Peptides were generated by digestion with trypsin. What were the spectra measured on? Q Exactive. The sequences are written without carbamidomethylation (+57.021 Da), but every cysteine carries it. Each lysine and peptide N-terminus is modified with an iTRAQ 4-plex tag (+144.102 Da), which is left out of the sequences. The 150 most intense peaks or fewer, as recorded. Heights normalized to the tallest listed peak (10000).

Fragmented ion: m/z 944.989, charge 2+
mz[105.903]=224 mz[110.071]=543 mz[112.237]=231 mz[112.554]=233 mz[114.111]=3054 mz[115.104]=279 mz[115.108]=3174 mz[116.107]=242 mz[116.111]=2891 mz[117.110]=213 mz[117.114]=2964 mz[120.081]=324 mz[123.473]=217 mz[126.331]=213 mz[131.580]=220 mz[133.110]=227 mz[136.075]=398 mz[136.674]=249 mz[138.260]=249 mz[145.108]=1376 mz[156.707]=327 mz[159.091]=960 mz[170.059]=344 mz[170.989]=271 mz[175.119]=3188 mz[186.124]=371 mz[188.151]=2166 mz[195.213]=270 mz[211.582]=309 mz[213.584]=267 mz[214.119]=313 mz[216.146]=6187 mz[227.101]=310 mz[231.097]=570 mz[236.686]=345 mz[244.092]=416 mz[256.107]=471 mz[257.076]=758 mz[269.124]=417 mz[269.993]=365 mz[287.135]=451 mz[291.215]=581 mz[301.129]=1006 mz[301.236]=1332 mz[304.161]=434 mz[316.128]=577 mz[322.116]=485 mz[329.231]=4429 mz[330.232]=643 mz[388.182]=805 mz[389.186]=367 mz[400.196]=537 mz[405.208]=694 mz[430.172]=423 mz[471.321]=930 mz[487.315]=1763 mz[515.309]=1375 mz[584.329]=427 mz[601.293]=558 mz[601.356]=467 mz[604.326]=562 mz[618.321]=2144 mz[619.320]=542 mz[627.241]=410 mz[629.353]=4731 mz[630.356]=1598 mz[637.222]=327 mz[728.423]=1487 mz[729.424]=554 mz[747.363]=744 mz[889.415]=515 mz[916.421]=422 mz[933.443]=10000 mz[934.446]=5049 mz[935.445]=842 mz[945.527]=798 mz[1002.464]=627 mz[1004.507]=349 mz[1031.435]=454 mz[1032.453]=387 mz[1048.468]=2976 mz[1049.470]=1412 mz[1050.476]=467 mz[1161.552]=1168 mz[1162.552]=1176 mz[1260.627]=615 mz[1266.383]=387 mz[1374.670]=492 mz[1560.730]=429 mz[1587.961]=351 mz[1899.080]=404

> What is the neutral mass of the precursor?
1887.963 Da. Working: subtract the proton mass 1.00728 from the m/z, then multiply by 2.

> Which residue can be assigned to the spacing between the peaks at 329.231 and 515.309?
The observed gap, 186.078, agrees with the residue mass of tryptophan (W), 186.079.

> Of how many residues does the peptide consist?
Length: 14 residues.

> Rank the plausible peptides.
#1 AIWNVIN[Deamidated]WENVTER 99%

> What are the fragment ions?
933.44 (y7), 216.15 (b1), 934.45 (y7 isotope), 629.35 (b4), 329.23 (b2), 175.12 (y1), 115.11 (reporter), 114.11 (reporter), 1048.47 (y8), 117.11 (reporter), 116.11 (reporter), 188.15 (a1), 618.32 (y5), 487.32 (a3), 630.36 (b4 isotope), 728.42 (b5), 1049.47 (y8 isotope), 145.11 (whole tag), 515.31 (b3), 301.24 (a2), 1162.55 (y9 isotope), 1161.55 (y9), 301.13 (int. WN), 159.09 (imm(W)), 935.45 (y7 2nd isotope), 388.18 (y3-NH3), 747.36 (y6), 405.21 (y3), 330.23 (b2 isotope), 1260.63 (y10), 316.13 (int. WE), 231.10 (int. TE), 601.29 (y5-NH3), 729.42 (b5 isotope), 619.32 (y5 isotope), 400.20 (int. WNV), 1374.67 (y11), 601.36 (a4), 1050.48 (y8 2nd isotope), 1031.44 (y8-NH3), 287.14 (y2-NH3), 304.16 (y2), 1560.73 (y12), 430.17 (int. WEN), 916.42 (y7-NH3), 244.09 (int. EN), 186.12 (int. NV-CO), 389.19 (y3-NH3 isotope), 214.12 (int. NV), 115.10 (reporter), 116.11 (reporter), 117.11 (reporter)

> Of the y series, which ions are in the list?
y1, y2, y3, y5, y6, y7, y8, y9, y10, y11 and y12.

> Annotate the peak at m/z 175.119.
m/z 175.119: y1, the last residue (R), charge 1+.